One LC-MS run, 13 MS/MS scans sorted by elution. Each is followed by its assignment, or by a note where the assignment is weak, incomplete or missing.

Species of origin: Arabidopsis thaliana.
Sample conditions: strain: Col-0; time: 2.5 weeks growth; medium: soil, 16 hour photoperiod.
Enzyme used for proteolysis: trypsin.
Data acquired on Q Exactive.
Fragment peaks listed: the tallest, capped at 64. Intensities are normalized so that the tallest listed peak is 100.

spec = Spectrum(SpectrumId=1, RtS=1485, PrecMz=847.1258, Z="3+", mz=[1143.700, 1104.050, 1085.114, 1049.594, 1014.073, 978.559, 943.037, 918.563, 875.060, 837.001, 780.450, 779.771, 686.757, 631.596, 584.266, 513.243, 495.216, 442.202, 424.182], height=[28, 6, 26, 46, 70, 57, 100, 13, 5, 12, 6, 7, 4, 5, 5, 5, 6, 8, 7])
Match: DSPAAAAAPDGATATKPKPPPIGPK(+57.02)R (confidence 35%)
Observed mass: 2538.356 Da
Peak annotations:
* 424.182 = b5-H2O
* 442.202 = b5
* 495.216 = b6-H2O
* 584.266 = b7
* 779.771 = y24+++
* 837.001 = y16++
* 918.563 = y8
* 943.037 = y18++
* 978.559 = y19++
* 1014.073 = y20++
* 1049.594 = y21++
* 1085.114 = y22++
* 1143.700 = y10

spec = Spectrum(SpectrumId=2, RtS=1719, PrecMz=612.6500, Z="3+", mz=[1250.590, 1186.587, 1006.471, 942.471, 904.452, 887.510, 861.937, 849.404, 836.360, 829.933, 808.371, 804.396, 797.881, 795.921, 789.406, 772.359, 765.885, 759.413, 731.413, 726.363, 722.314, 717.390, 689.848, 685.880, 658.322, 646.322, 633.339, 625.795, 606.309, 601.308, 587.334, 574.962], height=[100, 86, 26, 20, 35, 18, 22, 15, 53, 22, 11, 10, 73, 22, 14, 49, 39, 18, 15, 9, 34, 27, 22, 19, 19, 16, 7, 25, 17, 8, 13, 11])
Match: IKTDKPFGINGS(+27.99)M(+15.99)DLR (confidence 85%)
Modified residues: formylation on S12 and oxidation on M13
Chemical formula: C79H130N22O26S
Observed mass: 1834.928 Da
Peak annotations:
* 625.795 = y11++
* 658.322 = y6-CH4SO
* 689.848 = y12++
* 722.314 = y6
* 765.885 = b14-H2O++
* 772.359 = y7-CH4SO
* 797.881 = y14++
* 829.933 = y15-CH4SO++
* 836.360 = y7
* 861.937 = y15++
* 887.510 = b8
* 942.471 = y9-CH4SO
* 1006.471 = y9
* 1186.587 = y11-CH4SO
* 1250.590 = y11

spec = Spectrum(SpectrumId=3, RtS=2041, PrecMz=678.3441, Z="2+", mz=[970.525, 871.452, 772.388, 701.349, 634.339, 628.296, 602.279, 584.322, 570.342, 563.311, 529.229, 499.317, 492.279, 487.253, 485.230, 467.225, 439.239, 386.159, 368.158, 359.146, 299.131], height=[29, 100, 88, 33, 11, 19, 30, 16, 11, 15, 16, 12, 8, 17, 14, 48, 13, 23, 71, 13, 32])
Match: (+27.99)-NVGSVVAVDQDPK (confidence 90%)
Modified residues: formylation on the N-terminus
Chemical formula: C57H94N16O22
Observed mass: 1354.674 Da
Peak annotations:
* 299.131 = b3
* 368.158 = b4-H2O
* 386.159 = b4
* 467.225 = b5-H2O
* 485.230 = b5
* 487.253 = y4
* 602.279 = y5
* 701.349 = y6
* 772.388 = y7
* 871.452 = y8
* 970.525 = y9

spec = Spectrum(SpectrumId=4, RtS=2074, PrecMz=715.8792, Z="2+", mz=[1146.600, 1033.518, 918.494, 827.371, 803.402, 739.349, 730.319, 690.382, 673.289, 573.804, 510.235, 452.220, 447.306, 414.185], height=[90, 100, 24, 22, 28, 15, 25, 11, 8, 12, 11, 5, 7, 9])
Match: GNILDDLNEATKK (confidence 90%)
Modified residues: none
Chemical formula: C60H103N17O23
Observed mass: 1429.744 Da
Termini: one end was not made by the enzyme
Peak annotations:
* 573.804 = y10++
* 690.382 = y6
* 918.494 = y8
* 1033.518 = y9
* 1146.600 = y10

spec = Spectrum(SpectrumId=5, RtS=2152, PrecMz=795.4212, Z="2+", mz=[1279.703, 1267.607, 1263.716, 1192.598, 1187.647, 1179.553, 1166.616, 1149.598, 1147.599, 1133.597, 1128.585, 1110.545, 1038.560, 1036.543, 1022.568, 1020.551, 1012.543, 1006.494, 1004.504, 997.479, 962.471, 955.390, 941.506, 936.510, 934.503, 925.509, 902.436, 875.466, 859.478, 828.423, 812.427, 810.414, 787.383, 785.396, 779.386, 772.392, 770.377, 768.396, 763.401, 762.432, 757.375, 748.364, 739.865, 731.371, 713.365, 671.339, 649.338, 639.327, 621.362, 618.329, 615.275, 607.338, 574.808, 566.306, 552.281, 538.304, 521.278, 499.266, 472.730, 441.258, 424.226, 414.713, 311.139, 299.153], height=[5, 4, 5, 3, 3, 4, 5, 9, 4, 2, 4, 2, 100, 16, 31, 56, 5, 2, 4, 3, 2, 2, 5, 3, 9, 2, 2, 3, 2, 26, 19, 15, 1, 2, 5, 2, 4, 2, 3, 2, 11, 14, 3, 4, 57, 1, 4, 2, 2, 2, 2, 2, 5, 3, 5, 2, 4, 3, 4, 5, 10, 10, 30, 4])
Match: FYLQPLPP(+15.99)TEAAAR (confidence 70%)
Observed mass: 1588.828 Da
Peak annotations:
* 311.139 = b2
* 414.713 = y8++
* 424.226 = b3
* 499.266 = y5-H2O
* 552.281 = b4
* 574.808 = y11-H2O++
* 618.329 = y6
* 649.338 = b5
* 713.365 = y7-H2O
* 731.371 = y7
* 762.432 = b6
* 810.414 = y8-H2O
* 828.423 = y8
* 859.478 = b7
* 941.506 = y9
* 1020.551 = y10-H2O
* 1038.560 = y10
* 1149.598 = y11-NH3
* 1166.616 = y11
* 1279.703 = y12

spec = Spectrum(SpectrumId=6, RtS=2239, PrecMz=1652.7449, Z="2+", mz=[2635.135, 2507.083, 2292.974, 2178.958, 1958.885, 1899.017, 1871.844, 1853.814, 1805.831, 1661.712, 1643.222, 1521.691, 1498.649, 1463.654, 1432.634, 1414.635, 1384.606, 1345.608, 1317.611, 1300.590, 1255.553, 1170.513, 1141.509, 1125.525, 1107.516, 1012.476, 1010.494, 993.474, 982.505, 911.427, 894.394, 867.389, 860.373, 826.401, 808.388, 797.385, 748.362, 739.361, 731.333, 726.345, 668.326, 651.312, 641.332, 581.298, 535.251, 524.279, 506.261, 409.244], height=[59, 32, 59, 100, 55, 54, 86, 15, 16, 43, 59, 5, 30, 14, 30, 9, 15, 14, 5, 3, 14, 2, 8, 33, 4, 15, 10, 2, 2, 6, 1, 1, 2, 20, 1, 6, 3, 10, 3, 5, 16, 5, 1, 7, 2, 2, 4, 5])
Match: YVDKYGANVDGYSPIYNENEWSASGDVYK with an M+1 precursor (confidence 99%)
Modified residues: none
Chemical formula: C149H207N35O51
Observed mass: 3303.475 Da (M+1 peak)
Peak annotations:
* 409.244 = y3
* 506.261 = b4
* 524.279 = y4
* 581.298 = y5
* 651.312 = b5-H2O
* 668.326 = y6
* 726.345 = b6
* 731.333 = int PIYNEN
* 739.361 = y7
* 797.385 = b7
* 808.388 = y8-H2O
* 826.401 = y8
* 894.394 = b8-NH3
* 911.427 = b8
* 982.505 = a9
* 993.474 = b9-NH3
* 1010.494 = b9
* 1012.476 = y9
* 1107.516 = b10-H2O
* 1125.525 = b10
* 1141.509 = y10
* 1255.553 = y11
* 1317.611 = a12
* 1345.608 = b12
* 1384.606 = y12
* 1414.635 = b13-H2O
* 1432.634 = b13
* 1463.654 = y26++
* 1498.649 = y13
* 1643.222 = prec-H2O++
* 1661.712 = y14
* 1805.831 = b16
* 1853.814 = y16-H2O
* 1871.844 = y16
* 1958.885 = y17
* 2178.958 = y19
* 2507.083 = y22
* 2635.135 = y24

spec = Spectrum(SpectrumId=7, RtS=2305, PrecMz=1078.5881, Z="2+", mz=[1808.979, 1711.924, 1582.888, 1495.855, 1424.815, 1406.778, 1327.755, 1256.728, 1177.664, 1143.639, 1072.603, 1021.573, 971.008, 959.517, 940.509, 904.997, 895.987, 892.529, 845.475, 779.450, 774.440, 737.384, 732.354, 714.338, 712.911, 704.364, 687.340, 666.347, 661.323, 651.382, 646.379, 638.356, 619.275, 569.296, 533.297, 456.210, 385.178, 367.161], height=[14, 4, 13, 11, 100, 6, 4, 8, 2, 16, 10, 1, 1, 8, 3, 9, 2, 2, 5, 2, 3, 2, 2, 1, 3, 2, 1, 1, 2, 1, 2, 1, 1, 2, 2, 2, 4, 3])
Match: LYAPESAPALALNAQIEK(+27.99)TK (confidence 75%) / LYAPESAPALALNAQIEKT(+27.99)K (confidence 10%)
Observed mass: 2155.162 Da
Peak annotations (first sequence):
* 533.297 = y4
* 646.379 = y5
* 661.323 = b6
* 704.364 = a7
* 712.911 = y13++
* 714.338 = b7-H2O
* 732.354 = b7
* 774.440 = y6
* 845.475 = y7
* 895.987 = y17-H2O++
* 904.997 = y17++
* 940.509 = y18++
* 959.517 = y8
* 1072.603 = y9
* 1143.639 = y10
* 1256.728 = y11
* 1327.755 = y12
* 1424.815 = y13
* 1495.855 = y14
* 1582.888 = y15
* 1711.924 = y16
* 1808.979 = y17

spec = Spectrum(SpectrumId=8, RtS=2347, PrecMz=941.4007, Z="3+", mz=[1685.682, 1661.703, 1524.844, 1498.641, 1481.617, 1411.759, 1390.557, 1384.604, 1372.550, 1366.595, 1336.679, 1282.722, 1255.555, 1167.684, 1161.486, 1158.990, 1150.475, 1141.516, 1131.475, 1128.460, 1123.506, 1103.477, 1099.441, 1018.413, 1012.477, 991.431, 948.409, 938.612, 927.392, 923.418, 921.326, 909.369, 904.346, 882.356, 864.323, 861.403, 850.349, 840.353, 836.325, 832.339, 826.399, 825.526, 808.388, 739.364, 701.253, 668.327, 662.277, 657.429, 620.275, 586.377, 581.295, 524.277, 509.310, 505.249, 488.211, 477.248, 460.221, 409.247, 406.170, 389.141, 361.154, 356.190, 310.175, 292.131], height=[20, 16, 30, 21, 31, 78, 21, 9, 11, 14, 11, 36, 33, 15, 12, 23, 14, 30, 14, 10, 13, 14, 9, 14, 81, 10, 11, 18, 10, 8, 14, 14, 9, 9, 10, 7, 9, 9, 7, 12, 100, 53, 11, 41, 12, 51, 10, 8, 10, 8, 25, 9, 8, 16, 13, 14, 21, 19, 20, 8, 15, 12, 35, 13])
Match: unknown
Observed mass: 2821.180 Da

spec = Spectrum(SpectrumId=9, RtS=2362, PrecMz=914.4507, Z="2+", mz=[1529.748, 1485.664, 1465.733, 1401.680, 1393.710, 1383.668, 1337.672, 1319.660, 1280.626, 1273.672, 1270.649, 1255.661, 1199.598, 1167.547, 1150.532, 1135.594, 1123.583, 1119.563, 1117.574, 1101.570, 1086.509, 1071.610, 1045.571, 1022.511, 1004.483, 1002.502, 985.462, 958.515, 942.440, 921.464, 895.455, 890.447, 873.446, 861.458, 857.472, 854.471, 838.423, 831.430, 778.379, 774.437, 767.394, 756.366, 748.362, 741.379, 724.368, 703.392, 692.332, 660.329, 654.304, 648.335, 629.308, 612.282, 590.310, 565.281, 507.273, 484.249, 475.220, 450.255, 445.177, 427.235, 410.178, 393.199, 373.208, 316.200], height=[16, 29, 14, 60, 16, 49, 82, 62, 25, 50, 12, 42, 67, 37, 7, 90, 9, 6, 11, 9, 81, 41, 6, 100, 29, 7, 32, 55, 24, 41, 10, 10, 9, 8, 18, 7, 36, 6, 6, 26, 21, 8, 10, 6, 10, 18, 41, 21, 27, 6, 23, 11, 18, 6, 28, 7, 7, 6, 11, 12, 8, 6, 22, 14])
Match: LANQWLTM(+31.99)ALM(+15.99)GGFAR (confidence 30%) / LANQW(+31.99)LTMALM(+15.99)GGFAR (confidence 10%)
Observed mass: 1826.887 Da
Peak annotations (first sequence):
* 427.235 = b4
* 450.255 = y4
* 507.273 = y5
* 590.310 = y6-CH4SO
* 654.304 = y6
* 692.332 = y12-H2O++
* 703.392 = y7-CH4SO
* 756.366 = y13-H2O++
* 767.394 = y7
* 774.437 = y8-CH4SO
* 838.423 = y8
* 1383.668 = y12-H2O
* 1401.680 = y12
* 1465.733 = y13-CH4SO
* 1529.748 = y13

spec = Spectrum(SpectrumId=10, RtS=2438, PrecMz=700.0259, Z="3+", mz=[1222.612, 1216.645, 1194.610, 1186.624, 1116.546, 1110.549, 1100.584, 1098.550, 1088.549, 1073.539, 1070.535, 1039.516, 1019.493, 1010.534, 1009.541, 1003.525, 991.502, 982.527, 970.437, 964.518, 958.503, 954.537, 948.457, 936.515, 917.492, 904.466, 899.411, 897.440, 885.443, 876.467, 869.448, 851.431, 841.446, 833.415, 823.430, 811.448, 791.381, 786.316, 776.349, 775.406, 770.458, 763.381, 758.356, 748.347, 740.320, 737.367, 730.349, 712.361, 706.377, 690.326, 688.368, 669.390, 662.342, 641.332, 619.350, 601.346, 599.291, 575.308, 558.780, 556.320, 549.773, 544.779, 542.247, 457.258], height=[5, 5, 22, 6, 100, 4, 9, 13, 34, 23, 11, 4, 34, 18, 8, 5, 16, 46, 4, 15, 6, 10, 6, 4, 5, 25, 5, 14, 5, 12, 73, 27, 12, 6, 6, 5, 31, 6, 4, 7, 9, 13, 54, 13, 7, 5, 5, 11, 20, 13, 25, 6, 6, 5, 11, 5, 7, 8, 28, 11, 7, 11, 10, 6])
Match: KFETLSYLPDLTDS(+27.99)ELAK (confidence 80%)
Observed mass: 2097.056 Da
Peak annotations:
* 542.247 = int PDLTD
* 549.773 = y10-H2O++
* 558.780 = y10++
* 575.308 = y5
* 601.346 = b5-H2O
* 619.350 = b5
* 688.368 = b6-H2O
* 690.326 = y6
* 706.377 = b6
* 791.381 = y7
* 841.446 = a7
* 851.431 = b7-H2O
* 869.448 = b7
* 904.466 = y8
* 954.537 = a8
* 964.518 = b8-H2O
* 982.527 = b8
* 1019.493 = y9
* 1098.550 = y10-H2O
* 1116.546 = y10
* 1194.610 = b10

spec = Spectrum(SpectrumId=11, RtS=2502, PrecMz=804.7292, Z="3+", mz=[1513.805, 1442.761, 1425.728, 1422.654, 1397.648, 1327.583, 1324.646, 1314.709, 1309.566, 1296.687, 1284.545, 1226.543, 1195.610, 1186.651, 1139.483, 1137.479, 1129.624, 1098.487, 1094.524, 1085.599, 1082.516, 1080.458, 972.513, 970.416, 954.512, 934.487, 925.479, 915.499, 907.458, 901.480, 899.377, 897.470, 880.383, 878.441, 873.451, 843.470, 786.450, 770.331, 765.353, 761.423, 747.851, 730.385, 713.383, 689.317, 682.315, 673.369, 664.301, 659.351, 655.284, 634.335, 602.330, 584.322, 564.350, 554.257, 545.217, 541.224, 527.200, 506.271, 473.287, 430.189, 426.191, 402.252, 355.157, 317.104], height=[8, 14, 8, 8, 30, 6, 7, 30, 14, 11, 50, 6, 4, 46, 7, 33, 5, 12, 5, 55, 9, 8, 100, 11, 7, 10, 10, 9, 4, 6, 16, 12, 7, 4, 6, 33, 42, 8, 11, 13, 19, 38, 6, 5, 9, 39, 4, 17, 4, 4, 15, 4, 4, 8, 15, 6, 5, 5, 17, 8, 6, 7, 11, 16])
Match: NSDIDPQEAQQTLE(+57.02)IAEANLR (confidence 70%) / NSDIDPQEAQQTLEIAE(+57.02)ANLR (confidence 5%)
Observed mass: 2411.166 Da
Peak annotations (first sequence):
* 317.104 = b3
* 402.252 = y3
* 430.189 = b4
* 473.287 = y4
* 545.217 = b5
* 554.257 = int PQEAQ
* 584.322 = y5-H2O
* 602.330 = y5
* 673.369 = y6
* 682.315 = int PQEAQQ
* 713.383 = y12-NH3++
* 770.331 = b7
* 786.450 = y7
* 899.377 = b8
* 925.479 = y16-H2O++
* 934.487 = y16++
* 954.512 = y8-H2O
* 970.416 = b9
* 972.513 = y8
* 1080.458 = b10-H2O
* 1085.599 = y9
* 1098.487 = b10
* 1186.651 = y10
* 1226.543 = b11
* 1296.687 = y11-H2O
* 1309.566 = b12-H2O
* 1314.709 = y11
* 1327.583 = b12
* 1422.654 = b13-H2O
* 1425.728 = y12-NH3
* 1442.761 = y12
* 1513.805 = y13

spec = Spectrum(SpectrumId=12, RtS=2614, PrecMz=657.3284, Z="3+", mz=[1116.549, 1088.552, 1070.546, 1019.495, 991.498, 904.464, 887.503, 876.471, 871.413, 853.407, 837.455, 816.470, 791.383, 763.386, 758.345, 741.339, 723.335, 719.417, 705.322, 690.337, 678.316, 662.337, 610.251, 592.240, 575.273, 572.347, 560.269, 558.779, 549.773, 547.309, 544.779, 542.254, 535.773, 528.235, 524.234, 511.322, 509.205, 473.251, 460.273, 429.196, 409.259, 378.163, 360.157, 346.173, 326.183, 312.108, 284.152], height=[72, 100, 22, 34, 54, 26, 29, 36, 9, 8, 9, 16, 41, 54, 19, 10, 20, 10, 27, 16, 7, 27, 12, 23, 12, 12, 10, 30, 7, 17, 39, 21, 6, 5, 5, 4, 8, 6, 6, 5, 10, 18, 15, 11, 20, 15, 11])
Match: FETLSYLPDLT(+27.99)DSELAK (confidence 50%)
Observed mass: 1968.963 Da
Peak annotations:
* 360.157 = b3-H2O
* 378.163 = b3
* 460.273 = y4
* 547.309 = y5
* 549.773 = y10-H2O++
* 558.779 = y10++
* 560.269 = b5-H2O
* 662.337 = y6
* 723.335 = b6-H2O
* 741.339 = b6
* 791.383 = y7
* 904.464 = y8
* 1019.495 = y9
* 1116.549 = y10

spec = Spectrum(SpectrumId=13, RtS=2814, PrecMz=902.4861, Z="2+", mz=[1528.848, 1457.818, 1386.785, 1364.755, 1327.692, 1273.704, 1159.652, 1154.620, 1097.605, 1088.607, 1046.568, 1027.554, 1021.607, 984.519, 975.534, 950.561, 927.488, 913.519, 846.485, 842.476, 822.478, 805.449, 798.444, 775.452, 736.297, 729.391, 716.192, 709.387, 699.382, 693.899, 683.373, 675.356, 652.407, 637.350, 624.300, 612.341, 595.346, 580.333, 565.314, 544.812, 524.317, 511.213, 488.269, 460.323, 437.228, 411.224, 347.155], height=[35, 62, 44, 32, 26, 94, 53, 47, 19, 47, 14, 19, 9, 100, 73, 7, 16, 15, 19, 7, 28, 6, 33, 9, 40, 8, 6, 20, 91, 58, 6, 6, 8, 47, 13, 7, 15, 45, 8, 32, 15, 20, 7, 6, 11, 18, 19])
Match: FVW(+3.99)KPLAEIANLAAQE (confidence 85%)
Modified residues: oxidation to kynurenine on W3
Chemical formula: C84H130N20O24
Observed mass: 1802.958 Da
Peak annotations:
* 347.155 = y3
* 411.224 = int PLAE
* 488.269 = b8++
* 544.812 = b9++
* 565.314 = b4
* 580.333 = b10++
* 595.346 = int PLAEIA
* 637.350 = b11++
* 693.899 = b12++
* 775.452 = b6
* 846.485 = b7
* 975.534 = b8
* 1088.607 = b9
* 1159.652 = b10
* 1273.704 = b11
* 1386.785 = b12
* 1457.818 = b13
* 1528.848 = b14